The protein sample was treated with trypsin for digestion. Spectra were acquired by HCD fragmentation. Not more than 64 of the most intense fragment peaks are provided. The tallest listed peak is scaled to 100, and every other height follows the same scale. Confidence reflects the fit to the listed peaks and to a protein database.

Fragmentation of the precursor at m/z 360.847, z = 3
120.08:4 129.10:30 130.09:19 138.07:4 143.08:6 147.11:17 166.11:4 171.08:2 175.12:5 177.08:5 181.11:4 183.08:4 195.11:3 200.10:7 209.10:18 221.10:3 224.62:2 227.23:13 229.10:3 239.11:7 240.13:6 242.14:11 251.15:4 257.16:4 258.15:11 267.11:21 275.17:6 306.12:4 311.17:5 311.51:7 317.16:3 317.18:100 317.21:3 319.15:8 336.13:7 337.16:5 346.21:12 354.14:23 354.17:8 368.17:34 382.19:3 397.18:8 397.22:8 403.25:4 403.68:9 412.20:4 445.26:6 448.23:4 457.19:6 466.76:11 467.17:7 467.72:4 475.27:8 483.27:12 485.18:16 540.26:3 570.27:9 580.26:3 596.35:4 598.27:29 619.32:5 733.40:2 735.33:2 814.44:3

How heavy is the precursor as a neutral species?
In daltons, 1079.519, from (m/z − 1.00728) × 3.

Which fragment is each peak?
y1-18 129.10, y1-17 130.09, y1 147.11, HA-28 internal 181.11, AQ internal 200.10, HA internal 209.10, a2 239.11, y4^2 242.14, LH internal 251.15, y2-18 257.16, y2-17 258.15, b2 267.11, y2 275.17, b3-18 336.13, HAQ internal 337.16, y3 346.21, b3 354.14, b6^2 368.17, MLH internal 382.19, b7^2 403.68, a4 457.19, b4-18 467.17, b8^2 467.72, y4 483.27, b4 485.18, a5 570.27, b5-18 580.26, y5 596.35, b5 598.27, b6 735.33

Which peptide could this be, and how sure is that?
HESMLHAQK
P(correct): 0.99

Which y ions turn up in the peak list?
y1, y2, y3, y4 and y5.

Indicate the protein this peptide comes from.
Ubiquitin carboxyl-terminal hydrolase 4 (usp4, E7EZD6), residues 821 to 829.

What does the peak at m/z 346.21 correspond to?
It is y3 at m/z 346.21: the last 3 residues (AQK), charge 1+.

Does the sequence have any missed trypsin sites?
Missed cleavages: none.